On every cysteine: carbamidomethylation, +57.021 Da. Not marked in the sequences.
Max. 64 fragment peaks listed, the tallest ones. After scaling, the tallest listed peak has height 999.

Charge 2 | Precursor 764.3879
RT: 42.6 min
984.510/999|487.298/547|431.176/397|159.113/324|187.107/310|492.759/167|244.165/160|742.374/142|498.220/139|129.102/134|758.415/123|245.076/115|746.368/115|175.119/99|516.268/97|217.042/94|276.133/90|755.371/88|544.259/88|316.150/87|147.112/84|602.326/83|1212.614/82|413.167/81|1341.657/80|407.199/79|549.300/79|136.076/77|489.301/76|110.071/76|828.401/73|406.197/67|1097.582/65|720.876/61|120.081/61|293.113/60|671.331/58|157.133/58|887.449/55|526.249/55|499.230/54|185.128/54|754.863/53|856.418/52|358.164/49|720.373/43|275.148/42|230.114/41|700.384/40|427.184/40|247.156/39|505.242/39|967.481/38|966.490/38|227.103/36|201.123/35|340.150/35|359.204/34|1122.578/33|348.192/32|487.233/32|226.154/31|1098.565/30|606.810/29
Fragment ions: 147.112 y1, 487.298 y4, 602.326 y5, 758.415 y7, 887.449 y8, 984.510 y9, 492.759 y9++, 1097.582 y10, 549.300 y10++, 1212.614 y11, 606.810 y11++, 1341.657 y12, 671.331 y12++, 720.876 y13++, 187.107 b2, 316.150 b3, 431.176 b4, 544.259 b5, 129.102 y1-H2O, 966.490 y9-H2O, 967.481 y9-NH3, 413.167 b4-H2O, 526.249 b5-H2O, 159.113 a2, 516.268 a5, 755.371 prec-H2O++, 227.103 int PE, 245.076 int ED, 498.220 int PEGVD
First choice: SVEDLPEGVDPSRK [99%]
Modified residues: none
Theoretical neutral mass: 1526.7577 Da
Mass error: +2.4 ppm
Matched intensity: 68%
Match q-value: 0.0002
Protein match: Villin-1 (Vil1, Q62468)
Protein positions: 776-789
Measured neutral mass: 1526.761 Da

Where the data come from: The sample comes from Mus musculus. Recorded for this sample: strain: C57BL/6; material: jejunum enterocytes. Digestion protease: trypsin. Ion dissociation was performed by HCD.